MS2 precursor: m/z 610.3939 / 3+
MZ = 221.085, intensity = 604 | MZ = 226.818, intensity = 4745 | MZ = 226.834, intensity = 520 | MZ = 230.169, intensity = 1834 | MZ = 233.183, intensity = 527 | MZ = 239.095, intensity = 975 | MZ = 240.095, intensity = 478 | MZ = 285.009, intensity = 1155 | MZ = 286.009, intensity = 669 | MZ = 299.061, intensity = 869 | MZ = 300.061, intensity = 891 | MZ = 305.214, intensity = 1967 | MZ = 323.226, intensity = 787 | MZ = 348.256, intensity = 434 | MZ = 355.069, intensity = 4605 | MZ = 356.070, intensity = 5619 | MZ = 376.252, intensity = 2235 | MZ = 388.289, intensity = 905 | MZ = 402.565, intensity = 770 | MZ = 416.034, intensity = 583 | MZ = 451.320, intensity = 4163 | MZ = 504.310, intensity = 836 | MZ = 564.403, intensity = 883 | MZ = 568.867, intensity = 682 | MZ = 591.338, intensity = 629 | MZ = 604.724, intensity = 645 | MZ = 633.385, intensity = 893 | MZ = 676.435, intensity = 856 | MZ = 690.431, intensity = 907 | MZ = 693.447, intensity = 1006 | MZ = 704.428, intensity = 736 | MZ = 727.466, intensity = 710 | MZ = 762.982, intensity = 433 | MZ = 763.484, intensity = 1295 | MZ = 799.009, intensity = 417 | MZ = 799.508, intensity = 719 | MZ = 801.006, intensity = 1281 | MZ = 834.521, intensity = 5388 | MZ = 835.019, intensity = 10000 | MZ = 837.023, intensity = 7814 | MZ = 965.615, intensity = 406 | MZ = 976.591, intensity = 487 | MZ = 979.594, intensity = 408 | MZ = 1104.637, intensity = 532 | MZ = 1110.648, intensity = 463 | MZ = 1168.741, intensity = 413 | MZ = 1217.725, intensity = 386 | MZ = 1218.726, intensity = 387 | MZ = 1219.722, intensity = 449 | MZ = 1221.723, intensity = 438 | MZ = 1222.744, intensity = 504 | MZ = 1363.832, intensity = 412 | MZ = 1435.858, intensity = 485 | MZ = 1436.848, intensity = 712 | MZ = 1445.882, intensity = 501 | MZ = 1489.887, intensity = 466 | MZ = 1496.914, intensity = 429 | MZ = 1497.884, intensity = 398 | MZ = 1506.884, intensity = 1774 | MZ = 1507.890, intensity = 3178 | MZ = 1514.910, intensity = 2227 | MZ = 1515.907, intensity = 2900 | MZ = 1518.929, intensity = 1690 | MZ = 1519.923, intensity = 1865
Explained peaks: y1 (451.320) | b1 (376.252) | tag ion (305.214) | y3 (693.447) | b6++ (633.385) | y2 (564.403) | a4 (676.435) | b2 (504.310) | b4 (704.428) | y7++ (727.466) | b5++ (568.867) | prec-NH3+++ (604.724) | b3 (591.338) | a1 (348.256)
Putative peptide: [TMTpro]-AQSLK[TMTpro]EIK[TMTpro] - 90%
Formula: C64[13C]21H148N14[15N]6O22 | Share of listed intensity explained: 18% | Cleavages seen: 7 of 7 | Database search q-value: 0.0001 | Precursor neutral mass: 1828.160 Da | Order not shown by the fragments: none

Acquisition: Digestion protease: trypsin. MS instrument: Orbitrap Fusion Lumos.